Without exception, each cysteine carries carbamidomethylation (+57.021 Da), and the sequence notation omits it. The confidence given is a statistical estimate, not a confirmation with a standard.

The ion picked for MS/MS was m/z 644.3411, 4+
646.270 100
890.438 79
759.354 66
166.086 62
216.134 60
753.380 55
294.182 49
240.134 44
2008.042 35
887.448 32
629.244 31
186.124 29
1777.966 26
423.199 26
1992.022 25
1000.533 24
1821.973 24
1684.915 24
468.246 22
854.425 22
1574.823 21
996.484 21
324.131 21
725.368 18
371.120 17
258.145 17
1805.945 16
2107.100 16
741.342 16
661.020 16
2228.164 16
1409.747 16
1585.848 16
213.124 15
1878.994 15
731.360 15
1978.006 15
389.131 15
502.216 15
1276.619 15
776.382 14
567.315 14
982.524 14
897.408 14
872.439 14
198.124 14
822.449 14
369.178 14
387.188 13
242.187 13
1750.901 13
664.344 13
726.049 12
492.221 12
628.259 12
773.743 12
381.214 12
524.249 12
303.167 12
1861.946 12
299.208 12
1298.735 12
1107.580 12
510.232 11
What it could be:
- KEEGSDIKLGKLDATVHGEVSSKF (secure)
Chemical formula: C112H184N30O39; Monoisotopic mass: 2573.3337 Da; Matched intensity: 73%; Backbone bonds with an ion: 16 of 23; From protein: Protein disulfide-isomerase 2 (pdi-2, Q17770); Location: 70-93; Taxon: Caenorhabditis elegans; Precursor neutral mass: 2573.335 Da; Residues whose order the peaks leave open: K1-E2, G4-D6, G10-L12, D13-T15
Fragment assignments: 166.086 [y1] | 294.182 [y2] | 381.214 [y3] | 468.246 [y4] | 567.315 [y5] | 753.380 [y7] | 890.438 [y8] | 1276.619 [y12] | 1574.823 [y15] | 258.145 [b2] | 387.188 [b3] | 646.270 [b6] | 759.354 [b7] | 887.448 [b8] | 1000.533 [b9] | 1298.735 [b12] | 1585.848 [b15] | 1684.915 [b16] | 1821.973 [b17] | 1878.994 [b18] | 2008.042 [b19] | 2107.100 [b20] | 240.134 [b2-H2O] | 369.178 [b3-H2O] | 628.259 [b6-H2O] | 629.244 [b6-NH3] | 741.342 [b7-H2O] | 982.524 [b9-H2O] | 731.360 [a7] | 186.124 [GK internal] | 198.124 [SK-H2O internal] | 216.134 [SK internal] | 242.187 [IK internal] | 299.208 [KLG internal] | 303.167 [SSK internal] | 324.131 [HGE internal] | 389.131 [EGSD internal] | 423.199 [VHGE internal]

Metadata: The sample analysed here came from Caenorhabditis elegans. The sample: strain: syp-4::ha(ie29); gfp::cosa-1(meIs8); genotype: HA-tagged SYP-4, GFP-tagged COSA-1; material: meiotic nuclei from germline; time: young adult (48 hours after L1); medium: peptone-enriched nematode growth medium with E. coli OP50; treatment: bait: anti-HA antibody (SYP-4::HA); extract: anti-HA immunoprecipitation, in-gel digestion. The digestion used chymotrypsin.